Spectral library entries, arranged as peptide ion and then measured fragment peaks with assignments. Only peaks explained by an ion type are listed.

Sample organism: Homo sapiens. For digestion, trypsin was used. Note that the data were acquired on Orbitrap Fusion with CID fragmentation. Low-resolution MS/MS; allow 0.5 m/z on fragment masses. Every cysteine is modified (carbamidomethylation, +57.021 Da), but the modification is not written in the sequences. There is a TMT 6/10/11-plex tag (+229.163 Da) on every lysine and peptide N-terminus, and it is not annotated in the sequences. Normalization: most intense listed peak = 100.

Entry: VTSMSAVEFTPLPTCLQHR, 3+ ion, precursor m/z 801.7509
453.20 22 b7²⁺
456.37 36 y7²⁺
517.85 32 b8²⁺
553.19 4 y4
561.54 62 y9²⁺
591.47 18 b9²⁺
612.03 19 y10²⁺
632.88 15 b10-H2O²⁺
642.06 42 b10²⁺
648.46 5 b4
681.55 9 b11-H2O²⁺
685.53 13 y11²⁺
717.41 5 b5-H2O
735.47 6 b5
806.40 25 b6
807.48 9 b6+i
905.46 30 b7
906.53 11 b7+i
911.37 49 y7
912.38 32 y7+i
1024.53 5 y8
1034.44 42 b8
1035.49 23 b8+i
1115.21 7 b18²⁺
1121.56 100 y9
1122.54 76 y9+i
1181.56 11 b9
1182.49 6 b9+i
1222.57 13 y10
1223.62 8 y10+i
1264.65 6 b10-H2O
1282.60 34 b10
1283.56 21 b10+i
1492.70 7 b12
1493.73 6 b12+i
Match probability: 0.99

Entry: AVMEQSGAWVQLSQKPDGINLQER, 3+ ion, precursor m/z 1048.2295
660.44 6 b4
807.42 5 y12²⁺
829.42 62 y7
830.41 27 y7+i
914.33 4 b7-H2O
1003.59 19 b8
1041.40 9 y9
1051.68 8 b15²⁺
1070.66 5 y16²⁺
1134.88 13 y18²⁺
1157.80 100 b17²⁺
1189.52 5 b9
1242.85 9 b19²⁺
1288.53 7 b10
1289.68 6 b10+i
1306.57 6 y21²⁺
1356.11 5 b21²⁺
1372.37 13 y22²⁺
1416.52 8 b11
1421.92 21 y23²⁺
1485.14 12 b23²⁺
1613.78 6 y12
1614.74 5 y12+i
1726.92 8 y13
Match probability: 0.99

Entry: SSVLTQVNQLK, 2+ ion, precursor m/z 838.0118
376.31 90 y1 or a2
404.18 50 b2
489.33 53 y2
503.39 100 b3
616.37 94 b4
717.39 92 b5
731.42 96 y4
944.58 66 b7
1058.57 35 b8
1059.68 69 y7
1172.83 66 y8
Match probability: 0.99

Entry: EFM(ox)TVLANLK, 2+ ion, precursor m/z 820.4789
376.22 82 y1
478.22 42 a2
603.37 85 y3
674.38 100 y4
853.44 74 b5
966.52 47 b6
1037.47 48 b7
Match probability: 0.99